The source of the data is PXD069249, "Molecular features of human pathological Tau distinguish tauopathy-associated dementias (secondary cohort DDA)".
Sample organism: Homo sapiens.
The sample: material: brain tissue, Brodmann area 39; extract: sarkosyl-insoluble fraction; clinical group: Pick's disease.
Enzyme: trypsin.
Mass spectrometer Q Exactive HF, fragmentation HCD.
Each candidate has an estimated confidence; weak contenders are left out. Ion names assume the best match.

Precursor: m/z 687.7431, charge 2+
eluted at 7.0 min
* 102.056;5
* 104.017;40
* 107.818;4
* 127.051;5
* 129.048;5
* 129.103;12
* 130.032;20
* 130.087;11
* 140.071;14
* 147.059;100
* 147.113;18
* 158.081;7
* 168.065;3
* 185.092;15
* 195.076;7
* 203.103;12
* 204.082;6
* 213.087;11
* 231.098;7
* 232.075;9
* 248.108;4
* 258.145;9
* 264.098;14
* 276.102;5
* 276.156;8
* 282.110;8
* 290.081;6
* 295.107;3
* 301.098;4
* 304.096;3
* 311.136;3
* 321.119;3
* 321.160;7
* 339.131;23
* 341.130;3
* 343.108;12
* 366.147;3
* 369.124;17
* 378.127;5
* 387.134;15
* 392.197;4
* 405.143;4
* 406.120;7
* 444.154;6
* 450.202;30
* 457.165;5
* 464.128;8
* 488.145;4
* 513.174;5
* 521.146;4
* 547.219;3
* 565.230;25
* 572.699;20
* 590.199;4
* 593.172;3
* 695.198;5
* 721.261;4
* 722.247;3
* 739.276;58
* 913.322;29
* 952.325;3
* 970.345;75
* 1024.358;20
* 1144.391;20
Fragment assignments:
970.345  y7
739.276  y5
450.202  y3
913.322  y6
565.230  y4
1144.391  y8
572.699  y8++
147.113  y1
387.134  b3-H2O
203.103  a2
129.103  y1-H2O
213.087  b2-H2O
130.087  y1-NH3
232.075  int C[+71.0371]G
258.145  y2-H2O
464.128  int C[+71.0371]C[+71.0371]D
276.156  y2
231.098  b2
406.120  int C[+71.0371]GC[+71.0371]
290.081  int C[+71.0371]D
444.154  b4-H2O
204.082  int C[+71.0371]G-CO
276.102  int TC[+71.0371]
102.056  a1
457.165  y6++
248.108  int TC[+71.0371]-CO
721.261  y5-H2O
521.146  int GC[+71.0371]C[+71.0371]D
405.143  b3
952.325  y7-H2O
304.096  int C[+71.0371]E
722.247  y5-NH3
593.172  int C[+71.0371]DC[+71.0371]E
547.219  y4-H2O
Peptide: ETC[+71.0371]GC[+71.0371]C[+71.0371]DC[+71.0371]EK
Chance of being right: 99%
Modified residues: propionamide on C3, propionamide on C5, propionamide on C6 and propionamide on C8 | Error: -0.3 ppm | Bonds covered: 8 of 9 | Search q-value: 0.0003 | Species: Homo sapiens | Precursor neutral mass: 1373.472 Da